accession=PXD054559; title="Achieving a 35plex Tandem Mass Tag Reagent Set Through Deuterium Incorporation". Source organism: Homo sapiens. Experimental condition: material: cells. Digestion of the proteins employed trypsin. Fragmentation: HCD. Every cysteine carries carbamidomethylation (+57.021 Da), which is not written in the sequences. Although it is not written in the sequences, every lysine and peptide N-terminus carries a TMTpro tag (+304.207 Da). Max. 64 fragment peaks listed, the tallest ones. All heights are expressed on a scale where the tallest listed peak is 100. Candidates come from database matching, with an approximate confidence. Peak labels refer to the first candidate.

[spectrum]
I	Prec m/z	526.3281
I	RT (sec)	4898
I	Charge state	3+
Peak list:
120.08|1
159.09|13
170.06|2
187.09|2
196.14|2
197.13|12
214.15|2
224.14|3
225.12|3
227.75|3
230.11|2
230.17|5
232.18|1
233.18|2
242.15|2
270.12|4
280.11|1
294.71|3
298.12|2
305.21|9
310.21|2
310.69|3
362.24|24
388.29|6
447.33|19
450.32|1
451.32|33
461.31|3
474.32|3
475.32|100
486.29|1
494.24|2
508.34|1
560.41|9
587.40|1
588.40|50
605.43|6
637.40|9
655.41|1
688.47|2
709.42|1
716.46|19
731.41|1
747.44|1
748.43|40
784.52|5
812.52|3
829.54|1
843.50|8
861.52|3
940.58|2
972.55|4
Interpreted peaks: 451.32 -> y1 +K | 637.40 -> y2 +W | 748.43 -> y3 +Q[Ammonia-loss] | 861.52 -> y4 +L | 362.24 -> b1 +G | 475.32 -> b2 +L | 588.40 -> b3 +L | 716.46 -> b4 +Q | 829.54 -> b5 +L | 940.58 -> b6 +Q[Ammonia-loss] | 310.69 -> y2-NH3++ | 843.50 -> y4-H2O | 972.55 -> y5-NH3 | 812.52 -> b5-NH3 | 447.33 -> a2 | 560.41 -> a3 | 688.47 -> a4 | 197.13 -> int LQ[Ammonia-loss]-CO | 214.15 -> int LQ-CO | 225.12 -> int LQ[Ammonia-loss] | 242.15 -> int LQ | 270.12 -> int Q[Ammonia-loss]W-CO | 298.12 -> int Q[Ammonia-loss]W | 159.09 -> imm(W) | 305.21 -> intact tag
Possible identities:
* GLLQLQ[Ammonia-loss]WK [90%]
Calculated mass: 1575.9634 Da
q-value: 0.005
Protein: Mitochondrial import receptor subunit TOM70 (TOMM70, O94826)
Protein positions: 517-524
Protein's organism: Homo sapiens
Observed mass: 1575.962 Da
Order not shown by the fragments: none